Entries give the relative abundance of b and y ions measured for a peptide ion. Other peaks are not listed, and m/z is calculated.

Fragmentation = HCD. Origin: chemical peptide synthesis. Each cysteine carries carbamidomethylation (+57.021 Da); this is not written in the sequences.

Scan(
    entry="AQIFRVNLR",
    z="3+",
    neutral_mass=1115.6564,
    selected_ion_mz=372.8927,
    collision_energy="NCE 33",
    moz=[175.119, 200.103, 288.203, 329.211, 402.246, 402.746, 459.288, 501.314, 523.317],
    h=[21, 14, 4, 5, 8, 39, 100, 15, 23],
    label=["y1", "b2", "y2", "y5++", "y3", "y6++", "y7++", "y4", "y8++"]
)

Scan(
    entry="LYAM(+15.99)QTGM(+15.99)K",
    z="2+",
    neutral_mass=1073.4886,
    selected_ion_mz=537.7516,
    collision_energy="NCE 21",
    moz=[147.113, 277.155, 294.148, 348.192, 351.170, 399.678, 452.217, 481.210, 495.227, 580.276, 623.286, 724.333, 727.311, 798.348, 928.390, 961.412],
    h=[4, 46, 2, 10, 6, 23, 6, 28, 6, 9, 2, 2, 18, 100, 3, 11],
    label=["y1", "b2", "y2", "b3", "y3", "y7++", "y4", "y8++", "b4", "y5", "b5", "b6", "y6", "y7", "b8", "y8"]
)

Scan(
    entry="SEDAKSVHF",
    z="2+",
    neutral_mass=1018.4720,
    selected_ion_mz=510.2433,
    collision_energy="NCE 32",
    moz=[166.086, 217.082, 303.145, 309.174, 332.109, 344.692, 402.214, 403.146, 427.704, 466.727, 489.246, 617.341, 618.273, 688.378, 717.341, 803.405, 854.400],
    h=[23, 96, 100, 7, 62, 15, 60, 11, 38, 17, 40, 34, 9, 46, 24, 99, 15],
    label=["y1", "b2", "y2", "y5++", "b3", "y6++", "y3", "b4", "b8++", "y8++", "y4", "y5", "b6", "y6", "b7", "y7", "b8"]
)

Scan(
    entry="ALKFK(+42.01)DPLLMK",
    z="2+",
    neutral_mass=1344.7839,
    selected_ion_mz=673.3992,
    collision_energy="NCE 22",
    moz=[147.113, 185.128, 278.153, 313.223, 391.237, 460.292, 534.826, 581.339, 600.346, 601.374, 630.397, 637.881, 716.401, 745.424, 886.507, 955.561, 1033.575, 1068.645, 1161.670, 1199.686],
    h=[9, 4, 15, 8, 5, 8, 4, 76, 4, 100, 12, 7, 15, 85, 16, 5, 33, 16, 6, 10],
    label=["y1", "b2", "y2", "b3", "y3", "b4", "b9++", "y9++", "b10++", "y5", "b5", "y10++", "y6", "b6", "y7", "b8", "y8", "b9", "y9", "b10"]
)

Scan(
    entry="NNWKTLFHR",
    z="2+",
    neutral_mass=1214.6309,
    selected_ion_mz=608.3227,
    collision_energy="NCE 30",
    moz=[175.119, 229.093, 312.178, 415.172, 459.246, 494.280, 551.301, 572.330, 673.378, 801.473, 987.552, 1041.526],
    h=[45, 55, 14, 17, 21, 21, 24, 34, 100, 76, 31, 7],
    label=["y1", "b2", "y2", "b3", "y3", "y7++", "y8++", "y4", "y5", "y6", "y7", "b8"]
)

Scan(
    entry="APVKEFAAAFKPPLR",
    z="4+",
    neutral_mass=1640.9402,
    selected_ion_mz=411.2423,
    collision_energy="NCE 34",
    moz=[169.097, 175.119, 193.132, 241.658, 268.166, 288.203, 305.705, 336.689, 372.208, 379.240, 385.256, 407.727, 414.758, 450.277, 458.935, 482.309, 485.795, 525.303, 559.329, 610.404, 623.851, 672.372, 687.898, 743.409, 757.472, 814.446, 828.509, 899.546, 970.583, 1117.652, 1246.694],
    h=[6, 13, 1, 25, 1, 2, 4, 2, 3, 2, 35, 1, 5, 9, 1, 100, 4, 2, 3, 10, 3, 4, 4, 4, 7, 4, 5, 3, 2, 2, 1],
    label=["b2", "y1", "y3++", "y4++", "b3", "y2", "y5++", "b6++", "b7++", "y6++", "y3", "b8++", "y7++", "y8++", "y12+++", "y4", "y9++", "b5", "y10++", "y5", "y11++", "b6", "y12++", "b7", "y6", "b8", "y7", "y8", "y9", "y10", "y11"]
)